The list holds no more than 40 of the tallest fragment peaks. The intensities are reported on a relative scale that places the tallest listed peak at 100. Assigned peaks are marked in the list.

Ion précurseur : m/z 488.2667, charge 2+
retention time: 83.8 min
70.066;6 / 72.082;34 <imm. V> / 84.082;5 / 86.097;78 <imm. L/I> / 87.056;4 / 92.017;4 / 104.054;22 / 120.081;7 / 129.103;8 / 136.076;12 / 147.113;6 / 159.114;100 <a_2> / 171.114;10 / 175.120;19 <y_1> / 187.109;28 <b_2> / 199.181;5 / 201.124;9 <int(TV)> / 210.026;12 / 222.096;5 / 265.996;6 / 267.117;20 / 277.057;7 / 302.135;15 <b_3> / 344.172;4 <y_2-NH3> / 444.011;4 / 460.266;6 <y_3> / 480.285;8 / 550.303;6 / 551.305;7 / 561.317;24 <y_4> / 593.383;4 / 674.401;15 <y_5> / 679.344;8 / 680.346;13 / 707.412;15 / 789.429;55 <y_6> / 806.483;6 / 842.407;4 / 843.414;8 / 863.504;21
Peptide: SVDITVWR 99%
Formula: C44H70N12O13; Backbone bonds with an ion: 5 of 7; Neutral mass: 974.519 Da; Stretches of unproven order: S1-V2, V6-W7
Probably mixed in: LGVNLGYLK, 2+, precursor 488.79. Ions: 147.113 (y_1), 171.114 (b_2), 480.285 (y_4), 707.412 (y_6), 806.483 (y_7), 863.504 (y_8)

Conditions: Proteins were cut into peptides with trypsin. The mass spectrometer was Q Exactive.